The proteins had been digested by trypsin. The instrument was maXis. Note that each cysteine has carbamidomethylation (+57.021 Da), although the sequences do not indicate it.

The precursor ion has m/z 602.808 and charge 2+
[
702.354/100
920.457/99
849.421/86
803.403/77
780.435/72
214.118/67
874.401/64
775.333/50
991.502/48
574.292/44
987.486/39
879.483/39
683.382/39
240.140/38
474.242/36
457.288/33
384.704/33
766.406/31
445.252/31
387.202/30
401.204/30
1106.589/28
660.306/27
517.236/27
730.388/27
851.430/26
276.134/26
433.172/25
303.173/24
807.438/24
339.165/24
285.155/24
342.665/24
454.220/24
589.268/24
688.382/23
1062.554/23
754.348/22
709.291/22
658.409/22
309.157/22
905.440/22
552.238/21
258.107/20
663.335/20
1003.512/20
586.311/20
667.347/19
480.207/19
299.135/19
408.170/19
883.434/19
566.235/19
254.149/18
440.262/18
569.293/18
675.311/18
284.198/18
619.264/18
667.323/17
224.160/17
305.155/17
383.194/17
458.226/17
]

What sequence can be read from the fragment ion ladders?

At charge 2+, a precursor m/z of 602.808 gives a neutral mass of 1203.601 Da.

y ladder, read from the C-terminal end, beginning with water plus a proton (19.018):
y? 445.252: +426.234 = an open gap
y? 574.292: +129.040 = E
y? 702.354: +128.062 = Q
y? 849.421: +147.067 = F
y? 920.457: +71.036 = A
y? 991.502: +71.045 = A
Difference between MH+ and the last y ion: 213.11 = perhaps G + R, or N + V (order unknown)

In the b series, reading runs from the N-terminus and begins at a proton (1.007):
b? 214.118: +213.111 = perhaps G + R, or N + V (order unknown)
b? 285.155: +71.037 = A
b? 874.401: +589.246 = an open gap
Delta mass, final b ion to full peptide (MH+ minus water): 312.20 = a mass that would fit R + R

Given the precursor mass, the b ion at 874.401 and the y ion at 445.252 break bonds that are 114.04 apart: N

What the steps support is [gap 213.111]AAFQEN[gap 312.20]; they leave the rest open.

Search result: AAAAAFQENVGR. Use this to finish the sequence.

213.111 Da is AAA, whose residues add up to 213.111.
312.20 Da is VGR, whose residues add up to 312.191.
The whole peptide comes to 1203.600 Da, against 1203.601 measured.

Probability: 99%
Ions assigned: 702.35 (y6), 920.46 (y8), 849.42 (y7), 214.12 (b3), 874.40 (b9), 991.50 (y9), 574.29 (y5), 445.25 (y4), 285.16 (b4)